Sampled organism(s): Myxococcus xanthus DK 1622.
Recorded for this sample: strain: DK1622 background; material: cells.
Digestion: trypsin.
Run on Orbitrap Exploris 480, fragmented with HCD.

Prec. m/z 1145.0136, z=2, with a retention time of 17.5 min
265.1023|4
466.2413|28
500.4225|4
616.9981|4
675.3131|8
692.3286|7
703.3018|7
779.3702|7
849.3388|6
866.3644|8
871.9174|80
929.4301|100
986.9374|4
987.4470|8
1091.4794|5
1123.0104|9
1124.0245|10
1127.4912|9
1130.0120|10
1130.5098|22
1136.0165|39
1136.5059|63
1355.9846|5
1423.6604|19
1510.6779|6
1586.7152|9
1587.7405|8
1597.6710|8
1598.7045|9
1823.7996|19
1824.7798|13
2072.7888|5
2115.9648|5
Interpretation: STQDDRYPQGSFGASPEYGAR (prob. 90%)
Modifications: none
Share of listed intensity explained: 79%
Backbone bonds with an ion: 9 of 20
Taxon: Myxococcus xanthus
Neutral mass: 2288.013 Da
Cleavage: one end was not made by the enzyme
Residues the ladder does not order: S1-Q3, P8-Q9, G10-A14, P16-E17, Y18-R21
Labelled peaks:
* 466.2413 = y4
* 675.3131 = y6-NH3
* 692.3286 = y6
* 703.3018 = b6
* 779.3702 = y7
* 849.3388 = b7-NH3
* 866.3644 = b7
* 871.9174 = y16++
* 929.4301 = y17++
* 986.9374 = y18++
* 987.4470 = y18++ iso1
* 1091.4794 = b9
* 1136.0165 = p-H2O++
* 1136.5059 = p-NH3++
* 1423.6604 = y14
* 1510.6779 = b14
* 1586.7152 = y15
* 1597.6710 = b15
* 1823.7996 = b17